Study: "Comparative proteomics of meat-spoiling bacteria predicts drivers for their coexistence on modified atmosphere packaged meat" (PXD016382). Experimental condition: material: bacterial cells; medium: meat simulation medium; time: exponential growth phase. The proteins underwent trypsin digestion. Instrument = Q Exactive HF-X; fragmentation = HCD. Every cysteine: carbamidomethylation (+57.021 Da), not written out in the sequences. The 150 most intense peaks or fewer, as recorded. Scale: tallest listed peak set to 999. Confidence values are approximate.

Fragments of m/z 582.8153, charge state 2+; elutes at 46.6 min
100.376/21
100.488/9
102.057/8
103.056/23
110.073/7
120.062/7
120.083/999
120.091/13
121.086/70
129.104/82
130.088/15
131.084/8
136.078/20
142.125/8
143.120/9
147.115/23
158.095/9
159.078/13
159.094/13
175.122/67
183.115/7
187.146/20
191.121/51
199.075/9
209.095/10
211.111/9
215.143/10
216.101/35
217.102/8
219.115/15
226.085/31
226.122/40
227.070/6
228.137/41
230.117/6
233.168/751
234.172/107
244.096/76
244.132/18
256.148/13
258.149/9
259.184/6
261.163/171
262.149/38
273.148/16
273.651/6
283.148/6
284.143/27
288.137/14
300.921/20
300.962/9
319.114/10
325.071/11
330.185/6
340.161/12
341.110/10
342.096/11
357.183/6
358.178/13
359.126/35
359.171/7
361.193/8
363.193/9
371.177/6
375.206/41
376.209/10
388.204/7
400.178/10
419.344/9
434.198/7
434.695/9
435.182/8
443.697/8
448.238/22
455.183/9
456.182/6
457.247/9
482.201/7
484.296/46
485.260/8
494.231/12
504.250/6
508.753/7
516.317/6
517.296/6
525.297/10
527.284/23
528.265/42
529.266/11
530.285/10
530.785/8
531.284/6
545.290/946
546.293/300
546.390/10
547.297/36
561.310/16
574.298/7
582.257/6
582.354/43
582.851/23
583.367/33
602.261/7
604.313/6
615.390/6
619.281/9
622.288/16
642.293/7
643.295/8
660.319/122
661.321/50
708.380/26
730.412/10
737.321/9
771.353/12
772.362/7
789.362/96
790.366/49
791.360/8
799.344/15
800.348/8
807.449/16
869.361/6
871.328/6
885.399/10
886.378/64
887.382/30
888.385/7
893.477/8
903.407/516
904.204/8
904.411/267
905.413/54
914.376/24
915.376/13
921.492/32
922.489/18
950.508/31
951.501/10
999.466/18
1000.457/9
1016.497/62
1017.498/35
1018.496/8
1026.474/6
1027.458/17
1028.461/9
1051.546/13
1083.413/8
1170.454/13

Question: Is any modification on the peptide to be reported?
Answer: No, none to report.

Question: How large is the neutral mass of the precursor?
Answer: Take the m/z, subtract 1.00728, multiply what remains by 2, and you get 1163.616 Da.

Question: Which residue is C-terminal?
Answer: Lysine, K.

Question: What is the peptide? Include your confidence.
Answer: DKNVFWLDK
Confidence in the match: 0.99

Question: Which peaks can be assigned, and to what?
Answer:
120.083,imm F
121.086,imm F isotope
129.104,y1-H2O
130.088,y1-NH3
147.115,y1
159.094,imm W
226.122,b2-H2O
244.132,b2
330.185,a3
358.178,b3
361.193,int. NVF
457.247,b4
525.297,y8 2+
561.310,y4
574.298,p-NH3 2+
604.313,b5
708.380,y5
807.449,y6
921.492,y7
922.489,y7 isotope
Another precursor seems to contribute: FLNEDPWSR [z=2] - y1 175.122, b2 261.163, b3 375.206, y3 448.238, b4 504.250, y4 545.290, b5 619.281, y5 660.319, y6 789.362, y7 903.407, y8 1016.497